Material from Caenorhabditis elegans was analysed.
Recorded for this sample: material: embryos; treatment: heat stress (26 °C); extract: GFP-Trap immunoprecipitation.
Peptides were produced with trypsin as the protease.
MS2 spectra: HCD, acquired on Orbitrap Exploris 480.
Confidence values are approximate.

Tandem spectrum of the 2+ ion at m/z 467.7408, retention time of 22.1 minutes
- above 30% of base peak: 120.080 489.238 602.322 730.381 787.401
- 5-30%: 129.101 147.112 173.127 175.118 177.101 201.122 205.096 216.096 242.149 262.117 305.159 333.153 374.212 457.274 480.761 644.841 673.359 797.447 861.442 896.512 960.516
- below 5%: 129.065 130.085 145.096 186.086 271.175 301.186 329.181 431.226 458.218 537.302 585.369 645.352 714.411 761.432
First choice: FGGALDGAAR, probability 99%
Modifications: none
Formula: C40H63N13O13
Calculated mass: 933.4668 Da
Error: +0.2 ppm
Explained intensity: 74%
Bond coverage: 7 of 9
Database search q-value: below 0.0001
Precursor neutral mass: 933.467 Da
Fragment matches:
mz,ion
175.118,y1
374.212,y4
489.238,y5
602.322,y6
673.359,y7
730.381,y8
787.401,y9
205.096,b2
262.117,b3
333.153,b4
177.101,a2
305.159,a4
129.065,GA internal
186.086,GGA internal
242.149,GAL internal
120.080,F immonium